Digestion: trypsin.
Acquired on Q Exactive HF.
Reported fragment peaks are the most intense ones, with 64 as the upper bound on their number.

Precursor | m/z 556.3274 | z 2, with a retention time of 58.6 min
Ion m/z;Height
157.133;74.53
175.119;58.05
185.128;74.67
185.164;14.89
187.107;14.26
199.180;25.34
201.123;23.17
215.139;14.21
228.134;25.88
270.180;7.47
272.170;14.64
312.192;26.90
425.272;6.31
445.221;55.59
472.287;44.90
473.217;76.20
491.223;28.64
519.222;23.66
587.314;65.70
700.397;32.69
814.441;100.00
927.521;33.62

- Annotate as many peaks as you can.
  175.119 y1 +R
272.170 y2 +P
472.287 y4 +SL
587.314 y5 +D
700.397 y6 +I
814.441 y7 +N
927.521 y8 +L
185.128 b2 +AL
157.133 a2
201.123 int SL
228.134 int LN

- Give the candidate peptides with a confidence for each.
  ALLNIDSLPR
Confidence: firm, 99%

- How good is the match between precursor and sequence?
  The theoretical m/z is 556.3271, which gives an error of +0.5 ppm.

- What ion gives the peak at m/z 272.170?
  Assignment for m/z 272.170: y2, i.e. the last 2 residues (PR), charge 1+.